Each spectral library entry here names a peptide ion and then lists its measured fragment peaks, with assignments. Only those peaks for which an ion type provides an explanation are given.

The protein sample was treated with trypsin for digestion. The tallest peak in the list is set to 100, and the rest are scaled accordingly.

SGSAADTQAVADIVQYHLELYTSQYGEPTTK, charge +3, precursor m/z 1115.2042
129.102 42 y1-18
147.113 13 y1
214.083 24 b3-18
230.115 14 internal TQ
232.093 26 b3
285.120 36 b4-18
303.131 14 b4
356.156 22 b5-18
374.166 18 b5
416.180 11 internal ADTQ
446.263 100 y4
471.188 14 b6-18
489.195 22 b6
590.248 13 b7
632.324 30 y6
700.296 13 b8-18
718.301 13 b8
771.328 23 b9-18
789.327 21 b9
795.386 27 y7
888.418 15 b10
959.442 36 b11
965.470 24 y16^2
1010.477 27 y9
1135.567 28 y19^2
1274.591 39 y11
1387.680 26 y12
1516.732 34 y13
1629.833 23 y14
1766.887 16 y15
2385.168 43 y20
2456.202 97 y21
2626.291 95 y23
2736.383 34 y24-18
Estimated confidence: very high

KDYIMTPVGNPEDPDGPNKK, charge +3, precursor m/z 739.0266
129.101 81 y1-18
136.075 6 imm Y
244.129 16 b2
272.170 10 y5^2
342.130 23 internal PED
368.193 13 internal PVGN
492.286 6 a4
520.280 10 b4
543.321 37 y5
651.314 16 b5
658.351 10 y6
724.365 10 a6
734.354 27 b6-18
752.365 49 b6
755.405 76 y7
831.409 7 b7-18
852.414 6 y8-18
870.434 30 y8
948.485 15 b8
981.459 7 y9-18
999.475 12 y9
1005.506 18 b9
1078.513 13 y10-18
1096.529 100 y10
1102.539 9 b10-17
1119.553 27 b10
1210.555 8 y11
1250.570 11 y12-17
1267.598 18 y12
1463.712 25 y14
1695.797 7 y16
Estimated confidence: very high

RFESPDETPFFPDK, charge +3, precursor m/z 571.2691
102.057 13 imm E
120.081 21 imm F
129.102 100 y1-18
245.124 9 y4-17^2
359.194 24 y3
433.220 7 b3
506.259 14 y4
520.252 20 b4
653.325 8 y5
732.332 35 b6
750.384 39 y6
833.382 7 a7
861.373 27 b7
934.432 6 a8
962.426 7 b8
Estimated confidence: very high

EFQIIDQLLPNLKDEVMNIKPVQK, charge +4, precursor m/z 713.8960
101.071 21 imm Q
120.081 12 imm F
197.129 5 internal PV
212.105 7 internal PN
244.096 19 internal DQ
249.124 15 a2
259.111 11 b2-18
325.191 9 internal LPN
357.177 25 internal IDQ
387.164 35 b3-18
405.182 13 b3
471.295 27 y4
500.253 6 b4-18
518.263 4 b4
599.387 11 y5
826.516 8 y7
957.559 10 y8
1045.580 6 y18-17^2
1185.687 4 y10
1282.703 6 y11-18
1300.707 8 y11
1428.811 3 y12
1541.885 4 y13
1638.890 3 y14-17
1655.942 4 y14
1735.947 14 y15-17
1752.968 100 y15
1848.049 6 y16-18
1866.053 28 y16
1979.131 11 y17
2222.243 19 y19
2335.325 5 y20
Estimated confidence: very high

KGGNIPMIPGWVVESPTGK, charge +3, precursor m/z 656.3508
147.113 26 y1
159.092 94 imm W
341.160 40 internal PGW
402.236 42 y4
440.229 18 internal PGWV
470.274 44 b5
489.268 43 y5
567.301 15 b11-18^2
618.311 48 y6
698.369 76 b7
717.377 100 y7
783.451 31 a8
811.449 87 b8
816.447 62 y8
965.528 35 b10
1002.527 17 y9
1059.546 33 y10
1156.590 40 y11
Estimated confidence: very high